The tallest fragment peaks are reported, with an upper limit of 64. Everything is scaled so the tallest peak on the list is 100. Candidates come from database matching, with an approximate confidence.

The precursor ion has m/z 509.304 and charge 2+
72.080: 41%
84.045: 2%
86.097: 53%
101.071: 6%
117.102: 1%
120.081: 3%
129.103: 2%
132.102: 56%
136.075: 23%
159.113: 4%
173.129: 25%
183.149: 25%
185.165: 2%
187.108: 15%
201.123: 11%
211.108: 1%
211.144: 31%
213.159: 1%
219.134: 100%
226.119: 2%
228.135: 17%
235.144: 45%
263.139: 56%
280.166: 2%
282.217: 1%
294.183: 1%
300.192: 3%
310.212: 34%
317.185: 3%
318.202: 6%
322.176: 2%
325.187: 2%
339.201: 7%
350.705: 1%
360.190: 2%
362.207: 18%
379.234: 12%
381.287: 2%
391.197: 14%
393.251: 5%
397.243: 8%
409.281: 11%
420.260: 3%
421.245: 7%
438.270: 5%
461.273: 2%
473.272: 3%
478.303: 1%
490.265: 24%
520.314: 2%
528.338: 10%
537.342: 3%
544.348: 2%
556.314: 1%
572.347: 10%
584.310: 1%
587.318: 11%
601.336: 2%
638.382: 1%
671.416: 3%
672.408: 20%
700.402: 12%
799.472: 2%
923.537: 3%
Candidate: VYVQPIVSL (99%)
Formula: C49H80N10O13 | Theoretical neutral mass: 1016.5906 Da | Observed mass: 1016.593 Da | Residues the ladder does not order: V1-Y2
Fragment assignments:
mz,ion
72.080,V immonium
84.045,Q-NH3 immonium
86.097,L/I immonium
101.071,Q immonium
132.102,y1
136.075,Y immonium
159.113,internal-VS-CO
183.149,internal-PI-CO
185.165,internal-IV-CO
187.108,internal-VS
201.123,y2-H2O
211.144,internal-PI
213.159,internal-IV
219.134,y2
226.119,internal-QP
228.135,internal-VQ
235.144,a2
263.139,b2
300.192,y3-H2O
310.212,internal-PIV
318.202,y3
325.187,internal-VQP
339.201,internal-QPI
362.207,b3
391.197,internal-YVQ
397.243,internal-PIVS
438.270,internal-VQPI
490.265,b4
528.338,y5
587.318,b5
638.382,y6-H2O
672.408,a6
700.402,b6
799.472,b7

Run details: Organism(s): Homo sapiens. Experimental condition: extract: MHC class I immunoprecipitated peptides. Digestion: none; peptides measured without protease treatment. Note that the instrument was orbitrap.